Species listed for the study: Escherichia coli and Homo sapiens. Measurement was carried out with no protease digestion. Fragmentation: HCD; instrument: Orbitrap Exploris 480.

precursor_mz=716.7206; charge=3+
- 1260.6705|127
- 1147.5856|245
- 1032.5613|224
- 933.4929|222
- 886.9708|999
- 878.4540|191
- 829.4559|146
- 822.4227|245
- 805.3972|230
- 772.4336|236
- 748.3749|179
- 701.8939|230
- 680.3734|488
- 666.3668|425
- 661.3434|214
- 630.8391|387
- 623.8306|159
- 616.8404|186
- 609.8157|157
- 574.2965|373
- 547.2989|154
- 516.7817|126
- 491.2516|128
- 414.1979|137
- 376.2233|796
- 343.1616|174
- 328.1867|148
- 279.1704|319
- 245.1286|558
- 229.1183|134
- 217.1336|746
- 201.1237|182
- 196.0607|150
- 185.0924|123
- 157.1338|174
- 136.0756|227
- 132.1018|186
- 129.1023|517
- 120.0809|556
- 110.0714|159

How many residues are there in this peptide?
Its length is 20 residues.

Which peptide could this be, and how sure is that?
TRAAFNSGKVDIVAINDPFI
Match confidence: very strong, 99%
Other contenders: nothing close

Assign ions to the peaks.
120.0809,Imm-F
132.1018,y1
201.1237,int DI-CO
217.1336,int PF-CO
229.1183,int DI
245.1286,int PF
279.1704,y2
328.1867,int VDI
343.1616,int IND
376.2233,y3
414.1979,int AIND
491.2516,y4
516.7817,b10(2+)
547.2989,b5
574.2965,b11(2+)
630.8391,b12(2+)
661.3434,b6
680.3734,b13(2+)
748.3749,b7
772.4336,b15(2+)
805.3972,b8
829.4559,b16(2+)
878.4540,b17-NH3(2+)
886.9708,b17(2+)
933.4929,b9
1032.5613,b10
1147.5856,b11
1260.6705,b12